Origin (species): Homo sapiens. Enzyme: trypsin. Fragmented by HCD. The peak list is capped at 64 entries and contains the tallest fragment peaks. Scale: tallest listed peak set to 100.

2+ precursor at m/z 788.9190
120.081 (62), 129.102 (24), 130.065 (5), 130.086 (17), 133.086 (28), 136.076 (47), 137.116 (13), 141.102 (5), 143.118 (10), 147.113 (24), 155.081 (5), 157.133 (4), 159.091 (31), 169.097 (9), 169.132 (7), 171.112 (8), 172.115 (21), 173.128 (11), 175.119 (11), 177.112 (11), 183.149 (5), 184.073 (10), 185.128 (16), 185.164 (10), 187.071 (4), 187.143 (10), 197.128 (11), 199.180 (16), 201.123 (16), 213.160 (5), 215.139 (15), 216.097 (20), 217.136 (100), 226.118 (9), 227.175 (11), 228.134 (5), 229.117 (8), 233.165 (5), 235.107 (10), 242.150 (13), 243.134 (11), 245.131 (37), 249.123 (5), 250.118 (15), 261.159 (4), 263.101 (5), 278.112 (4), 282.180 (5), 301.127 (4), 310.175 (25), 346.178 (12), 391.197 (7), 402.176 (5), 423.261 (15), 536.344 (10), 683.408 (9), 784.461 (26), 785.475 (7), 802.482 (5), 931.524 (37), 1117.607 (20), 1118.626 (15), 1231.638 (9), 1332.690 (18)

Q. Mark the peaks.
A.
y1 +K: 147.113
y2 +Y: 310.175
y3 +L: 423.261
y4 +L: 536.344
y5 +F: 683.408
y6 +T: 784.461
y7 +F: 931.524
y8 +W: 1117.607
y9 +N: 1231.638
y10 +T: 1332.690
b2 +ML: 245.131
b3 +T: 346.178
y1-H2O: 129.102
y1-NH3: 130.086
a2: 217.136
internal-LT-CO: 187.143
internal-LT-H2O: 197.128
internal-LL-CO: 199.180
internal-LT: 215.139
internal-TN: 216.097
internal-LL: 227.175
internal-FL-CO: 233.165
internal-FT: 249.123
internal-FL: 261.159
internal-NW: 301.127
internal-TNW: 402.176
immonium F: 120.081
immonium Y: 136.076
immonium W: 159.091

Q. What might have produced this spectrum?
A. MLTNWFTFLLYK
Confidence: 0.99
Lower-ranked matches: none in contention

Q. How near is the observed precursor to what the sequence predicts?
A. m/z (calc) = 788.9153; error = +4.7 ppm.

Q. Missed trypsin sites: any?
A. Zero missed sites.